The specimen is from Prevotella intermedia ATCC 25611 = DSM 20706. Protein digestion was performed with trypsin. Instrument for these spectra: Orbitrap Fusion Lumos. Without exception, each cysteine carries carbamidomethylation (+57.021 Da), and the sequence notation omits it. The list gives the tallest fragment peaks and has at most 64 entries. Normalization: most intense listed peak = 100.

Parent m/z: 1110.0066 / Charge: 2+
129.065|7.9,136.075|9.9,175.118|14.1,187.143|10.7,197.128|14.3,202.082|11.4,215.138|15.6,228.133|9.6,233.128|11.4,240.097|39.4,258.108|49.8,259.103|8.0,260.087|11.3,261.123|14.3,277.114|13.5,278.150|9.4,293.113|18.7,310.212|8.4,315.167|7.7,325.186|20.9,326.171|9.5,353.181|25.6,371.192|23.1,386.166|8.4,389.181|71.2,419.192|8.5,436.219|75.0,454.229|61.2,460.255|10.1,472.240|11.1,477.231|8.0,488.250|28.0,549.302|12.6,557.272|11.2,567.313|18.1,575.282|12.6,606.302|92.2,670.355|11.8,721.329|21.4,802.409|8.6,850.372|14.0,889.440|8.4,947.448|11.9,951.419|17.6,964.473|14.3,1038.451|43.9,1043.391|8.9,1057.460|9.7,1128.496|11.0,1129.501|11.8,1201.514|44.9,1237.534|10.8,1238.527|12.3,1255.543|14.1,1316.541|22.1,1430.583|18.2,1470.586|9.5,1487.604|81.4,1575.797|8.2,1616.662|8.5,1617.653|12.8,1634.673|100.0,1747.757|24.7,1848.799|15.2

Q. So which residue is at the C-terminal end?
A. The residue is arginine (R).

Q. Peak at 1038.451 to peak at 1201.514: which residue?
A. The spacing comes out at 163.063. That corresponds to tyrosine (Y), residue mass 163.063.

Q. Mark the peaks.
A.
imm(Y): 136.075
y1: 175.118
internal LT-CO: 187.143
internal LT-H2O: 197.128
internal LT: 215.138
b2-H2O: 240.097
b2: 258.108
b3-H2O: 353.181
b3: 371.192
b4-H2O: 454.229
b4: 472.240
b5-H2O: 567.313
y5: 606.302
y6: 721.329
y7: 850.372
y8: 951.419
y9: 1038.451
y10: 1201.514
y11: 1316.541
y12: 1430.583
y13-NH3: 1470.586
y13: 1487.604
y14-H2O: 1616.662
y14-NH3: 1617.653
y14: 1634.673
y15: 1747.757
y16: 1848.799

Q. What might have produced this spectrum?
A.
1. EQLTIFGNDYSTEDGTCIR	high, 90%

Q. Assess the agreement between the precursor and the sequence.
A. By calculation the m/z is 1109.9997, which means an error of +6.2 ppm.

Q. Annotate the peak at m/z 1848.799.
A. mz=1848.799; ion=y16; description=the last 16 residues (TIFGNDYSTEDGTCIR), charge 1+